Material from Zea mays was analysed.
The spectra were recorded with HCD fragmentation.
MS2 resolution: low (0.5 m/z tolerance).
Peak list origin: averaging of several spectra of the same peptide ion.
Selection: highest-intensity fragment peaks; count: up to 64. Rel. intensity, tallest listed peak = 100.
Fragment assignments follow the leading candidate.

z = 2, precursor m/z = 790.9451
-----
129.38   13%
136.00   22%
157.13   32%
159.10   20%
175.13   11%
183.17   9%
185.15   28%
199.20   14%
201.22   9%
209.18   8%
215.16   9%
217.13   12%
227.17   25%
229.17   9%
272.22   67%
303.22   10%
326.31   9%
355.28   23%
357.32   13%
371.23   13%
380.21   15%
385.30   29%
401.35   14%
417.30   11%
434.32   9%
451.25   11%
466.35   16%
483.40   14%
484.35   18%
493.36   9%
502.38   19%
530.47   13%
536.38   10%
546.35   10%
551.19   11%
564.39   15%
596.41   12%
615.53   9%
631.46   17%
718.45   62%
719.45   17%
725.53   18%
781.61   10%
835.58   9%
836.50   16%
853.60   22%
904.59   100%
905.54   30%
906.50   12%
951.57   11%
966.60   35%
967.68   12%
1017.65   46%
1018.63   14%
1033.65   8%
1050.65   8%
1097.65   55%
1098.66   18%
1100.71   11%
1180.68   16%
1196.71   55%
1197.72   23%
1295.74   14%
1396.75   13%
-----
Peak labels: y3 355.28, y4 483.40, y5 596.41, y6 725.53, y7 853.60, y8 966.60, y9 1097.65, y10 1196.71, b2 159.10, b3 272.22, b4 385.30, b5 484.35, b6 615.53, y2-NH3 201.22, y7-NH3 836.50, b5-H2O 466.35, a4 357.32, y8 13C 967.68, y10 13C 1197.72
Best candidate: SALIVMLQELQHAK - firm
Molecular formula: C70H121N19O20S
Theoretical neutral mass: 1579.8756 Da
Matched intensity: 37%
Cleavages seen: 10 of 13